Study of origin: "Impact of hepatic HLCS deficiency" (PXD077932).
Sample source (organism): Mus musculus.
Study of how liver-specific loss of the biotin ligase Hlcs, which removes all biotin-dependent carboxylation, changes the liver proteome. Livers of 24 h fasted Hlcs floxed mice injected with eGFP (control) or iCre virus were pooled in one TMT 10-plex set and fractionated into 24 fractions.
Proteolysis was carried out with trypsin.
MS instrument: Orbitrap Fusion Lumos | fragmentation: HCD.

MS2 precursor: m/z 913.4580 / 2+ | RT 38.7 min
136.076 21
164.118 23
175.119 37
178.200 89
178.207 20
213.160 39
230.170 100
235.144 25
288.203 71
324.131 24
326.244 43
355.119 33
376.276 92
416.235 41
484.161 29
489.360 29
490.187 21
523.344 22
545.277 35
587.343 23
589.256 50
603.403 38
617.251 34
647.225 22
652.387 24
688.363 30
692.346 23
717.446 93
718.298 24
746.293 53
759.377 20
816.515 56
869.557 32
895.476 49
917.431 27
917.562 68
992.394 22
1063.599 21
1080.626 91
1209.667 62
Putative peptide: VYC(cam)GHEYTVNNLK(tmt)
Certainty: 99%
Not ruled out: none in contention
Chemical formula: C78[13C]4H125N20[15N]O24S | Matched intensity: 58% | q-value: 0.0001 | Source protein: Hydroxyacylglutathione hydrolase, mitochondrial (Hagh, Q99KB8)
Interpreted peaks:
136.076 21 imm(Y)
164.118 23 unknown
175.119 37 unknown
178.200 89 unknown
178.207 20 unknown
213.160 39 unknown
230.170 100 whole tag
235.144 25 a2
288.203 71 unknown
324.131 24 internal GHE
326.244 43 unknown
355.119 33 internal C(cam)GH
376.276 92 y1
416.235 41 unknown
484.161 29 internal C(cam)GHE
489.360 29 y2
490.187 21 unknown
523.344 22 unknown
545.277 35 unknown
587.343 23 unknown
589.256 50 a5
603.403 38 y3
617.251 34 b5
647.225 22 unknown
652.387 24 unknown
688.363 30 unknown
692.346 23 unknown
717.446 93 y4
718.298 24 a6
746.293 53 b6
759.377 20 unknown
816.515 56 y5
869.557 32 unknown
895.476 49 unknown
917.431 27 unknown
917.562 68 y6
992.394 22 b8-H2O
1063.599 21 y7-NH3
1080.626 91 y7
1209.667 62 y8